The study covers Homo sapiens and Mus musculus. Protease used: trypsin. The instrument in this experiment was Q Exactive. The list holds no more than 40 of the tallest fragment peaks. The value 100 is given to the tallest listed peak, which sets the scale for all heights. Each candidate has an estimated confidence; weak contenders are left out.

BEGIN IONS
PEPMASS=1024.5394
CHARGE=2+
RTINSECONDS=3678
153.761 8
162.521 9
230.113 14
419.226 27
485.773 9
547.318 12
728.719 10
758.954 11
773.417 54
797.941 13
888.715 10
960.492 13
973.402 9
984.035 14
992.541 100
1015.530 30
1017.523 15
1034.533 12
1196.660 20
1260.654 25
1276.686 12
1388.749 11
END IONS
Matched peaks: 419.226: y4, 547.318: y5, 773.417: y7, 1260.654: y12, 1388.749: y13, 230.113: b3, 1015.530: b11, 1196.660: y12-CH4SO, 992.541: prec-CH4SO²⁺
Leading candidate: SAAETVTKGGIM(ox)LPEKSQGK, probability 90%
Modifications: oxidation on M12
Molecular formula: C86H150N24O31S
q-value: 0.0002
Residues the ladder does not order: S1-A3, E4-T7, G9-I11, M12-L13, P14-E15, S17-K20